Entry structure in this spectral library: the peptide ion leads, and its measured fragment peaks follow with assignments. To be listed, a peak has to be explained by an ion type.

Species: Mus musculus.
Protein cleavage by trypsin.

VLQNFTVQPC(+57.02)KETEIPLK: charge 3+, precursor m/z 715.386
(101.071 0.38) "imm(Q)"
(120.081 0.21) "imm(F)"
(129.102 0.19) "y1-H2O"
(130.086 0.10) "y1-NH3"
(147.113 0.29) "y1"
(183.149 0.12) "int. IP-CO"
(185.165 0.99) "a2"
(211.143 0.09) "int. IP"
(213.160 0.35) "b2"
(242.150 0.16) "int. LQ"
(243.109 0.13) "int. QN"
(262.117 0.11) "int. NF"
(341.218 0.12) "b3"
(357.249 1.00) "y3"
(470.333 0.20) "y4"
(607.826 0.37) "y10^2+"
(662.848 0.15) "y11-H2O^2+"
(663.344 0.25) "y11-NH3^2+"
(721.391 0.11) "y12^2+"
(771.911 0.20) "y13^2+"
(829.471 0.09) "y7"
(845.443 0.16) "y14^2+"
(902.468 0.26) "y15^2+"
(957.990 0.20) "y16-NH3^2+"
(966.497 0.17) "y16^2+"
(1214.645 0.55) "y10"
(1325.673 0.09) "y11-NH3"
(1342.704 0.08) "y11"
Confidence: 0.99

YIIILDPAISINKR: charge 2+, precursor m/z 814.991
(136.076 0.21) "imm(Y)"
(175.119 0.09) "y1"
(199.180 0.13) "int. II-CO"
(200.139 0.06) "int. IN-CO"
(227.175 0.15) "int. II"
(228.133 0.04) "int. IN"
(249.159 0.38) "a2"
(277.155 0.58) "b2"
(340.258 0.05) "int. III"
(342.202 0.03) "int. ILD"
(390.238 0.45) "b3"
(449.776 0.13) "y8^2+"
(455.286 0.04) "int. IILD"
(475.327 0.06) "a4"
(503.322 0.12) "b4"
(507.290 0.03) "y9^2+"
(563.833 0.03) "y10^2+"
(617.374 0.08) "y5"
(620.378 0.04) "y11^2+"
(676.915 0.05) "y12^2+"
(730.456 0.03) "y6"
(801.494 0.03) "y7"
(898.546 1.00) "y8"
(1013.572 0.34) "y9"
(1126.656 0.31) "y10"
(1239.742 0.17) "y11"
Confidence: 0.99

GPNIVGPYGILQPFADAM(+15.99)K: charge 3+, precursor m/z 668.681
(101.071 0.24) "imm(Q)"
(120.081 0.43) "imm(F)"
(129.102 0.20) "y1-H2O"
(136.076 0.19) "imm(Y)"
(147.113 0.09) "y1"
(155.081 0.09) "b2"
(212.103 0.10) "int. PN"
(242.149 0.22) "int. LQ"
(269.124 0.15) "b3"
(294.148 0.11) "y2"
(354.213 0.20) "a4"
(365.185 0.19) "y3"
(382.208 0.15) "b4"
(398.188 0.28) "y7^2+"
(464.249 0.12) "b5-NH3"
(480.210 0.11) "y4"
(481.278 0.10) "b5"
(487.253 0.11) "y5-CH4SO"
(502.228 0.09) "int. PFADA"
(551.250 0.18) "y5"
(634.319 0.12) "y6-CH4SO"
(698.314 0.14) "y6"
(731.373 0.77) "y7-CH4SO"
(795.370 1.00) "y7"
(838.414 0.11) "b9-NH3"
(855.437 0.36) "b9"
(906.397 0.18) "y8-NH3"
(951.502 0.12) "b10-NH3"
(968.520 0.30) "b10"
Confidence: 0.99